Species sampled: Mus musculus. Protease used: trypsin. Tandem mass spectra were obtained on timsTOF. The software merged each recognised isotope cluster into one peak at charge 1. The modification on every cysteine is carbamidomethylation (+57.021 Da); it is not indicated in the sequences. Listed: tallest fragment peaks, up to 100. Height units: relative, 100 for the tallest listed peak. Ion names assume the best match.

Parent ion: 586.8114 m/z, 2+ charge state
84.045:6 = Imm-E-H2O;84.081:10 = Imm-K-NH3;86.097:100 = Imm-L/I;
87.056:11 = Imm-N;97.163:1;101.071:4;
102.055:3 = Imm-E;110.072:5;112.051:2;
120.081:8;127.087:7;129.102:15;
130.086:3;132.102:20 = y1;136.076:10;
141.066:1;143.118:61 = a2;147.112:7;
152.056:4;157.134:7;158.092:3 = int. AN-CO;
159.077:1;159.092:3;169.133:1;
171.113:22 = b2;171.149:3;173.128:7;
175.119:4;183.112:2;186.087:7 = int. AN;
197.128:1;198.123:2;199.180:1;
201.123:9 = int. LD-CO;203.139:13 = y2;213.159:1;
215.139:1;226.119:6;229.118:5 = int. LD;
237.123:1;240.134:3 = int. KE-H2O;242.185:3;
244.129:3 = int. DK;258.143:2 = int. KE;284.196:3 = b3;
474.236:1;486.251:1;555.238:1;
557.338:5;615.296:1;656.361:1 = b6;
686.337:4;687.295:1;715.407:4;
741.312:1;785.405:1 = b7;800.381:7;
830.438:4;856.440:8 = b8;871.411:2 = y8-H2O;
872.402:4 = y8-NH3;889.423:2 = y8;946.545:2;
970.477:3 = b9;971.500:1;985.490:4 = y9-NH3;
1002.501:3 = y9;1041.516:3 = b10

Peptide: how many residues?
Residue count: 11.

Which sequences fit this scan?
GILDKEEANAI
Certainty: secure
Next best: none in contention

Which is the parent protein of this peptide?
Secretogranin-3 (Scg3, P47867), residues 454 to 464.

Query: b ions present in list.
b2, b3, b6, b7, b8, b9 and b10.